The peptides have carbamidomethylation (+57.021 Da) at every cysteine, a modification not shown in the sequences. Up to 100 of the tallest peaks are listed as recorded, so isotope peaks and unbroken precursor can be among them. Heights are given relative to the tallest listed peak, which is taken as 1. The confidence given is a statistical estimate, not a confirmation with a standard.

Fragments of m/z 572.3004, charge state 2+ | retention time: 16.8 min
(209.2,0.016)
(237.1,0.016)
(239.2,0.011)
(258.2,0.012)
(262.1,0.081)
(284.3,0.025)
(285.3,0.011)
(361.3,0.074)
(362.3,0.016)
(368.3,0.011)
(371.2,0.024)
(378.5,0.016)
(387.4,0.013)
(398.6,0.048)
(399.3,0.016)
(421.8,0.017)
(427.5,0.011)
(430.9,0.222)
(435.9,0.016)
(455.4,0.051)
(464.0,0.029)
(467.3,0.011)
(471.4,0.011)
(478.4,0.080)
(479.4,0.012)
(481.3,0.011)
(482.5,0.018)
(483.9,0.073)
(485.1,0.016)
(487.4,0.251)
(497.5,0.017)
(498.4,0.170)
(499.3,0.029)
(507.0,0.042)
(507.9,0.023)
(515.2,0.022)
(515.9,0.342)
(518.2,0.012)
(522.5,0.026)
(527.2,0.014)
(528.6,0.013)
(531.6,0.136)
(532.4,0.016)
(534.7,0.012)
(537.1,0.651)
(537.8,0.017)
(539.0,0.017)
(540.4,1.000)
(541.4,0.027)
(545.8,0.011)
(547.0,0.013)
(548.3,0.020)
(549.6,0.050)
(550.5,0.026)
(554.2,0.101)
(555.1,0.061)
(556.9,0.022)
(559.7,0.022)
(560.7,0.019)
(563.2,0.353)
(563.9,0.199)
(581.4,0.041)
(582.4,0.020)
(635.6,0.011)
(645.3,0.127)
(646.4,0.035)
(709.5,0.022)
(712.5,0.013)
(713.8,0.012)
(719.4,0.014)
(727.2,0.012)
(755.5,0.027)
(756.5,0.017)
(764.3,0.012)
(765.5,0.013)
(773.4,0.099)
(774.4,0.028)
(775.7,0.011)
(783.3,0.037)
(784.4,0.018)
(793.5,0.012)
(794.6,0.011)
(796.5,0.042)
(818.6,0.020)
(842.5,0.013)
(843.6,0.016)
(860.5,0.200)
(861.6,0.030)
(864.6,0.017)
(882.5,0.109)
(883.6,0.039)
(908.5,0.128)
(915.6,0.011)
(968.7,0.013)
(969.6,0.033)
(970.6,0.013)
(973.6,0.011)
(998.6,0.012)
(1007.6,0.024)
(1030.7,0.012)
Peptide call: IGLSQM(ox)HVSR
Match confidence: secure, 99%
Intensity explained: 40%
Bond coverage: 9 of 9
Protein's organism: Staphylococcus aureus
Neutral mass: 1142.586 Da
Residues whose order the peaks leave open: none
Peak assignments:
y2	262.1
y3	361.3
y4	498.4
y5	645.3
y6	773.4
y7	860.5
y7++	430.9
y8++	487.4
y9++	515.9
b3	284.3
b4	371.2
b5	499.3
b7	783.3
b8	882.5
b9	969.6
y8-H2O++	478.4
precursor-H2O++	563.2
y3 isotope	362.3
y6 isotope	774.4
b7 isotope	784.4
y7 isotope	861.6
b8 isotope	883.6
b9 isotope	970.6

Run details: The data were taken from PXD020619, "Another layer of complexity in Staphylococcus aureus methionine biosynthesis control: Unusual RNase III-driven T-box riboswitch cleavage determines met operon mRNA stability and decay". Derived from Staphylococcus aureus subsp. aureus str. Newman. Proteins were digested with trypsin. Fragmentation: CID. Fragment tolerance: 0.5 m/z.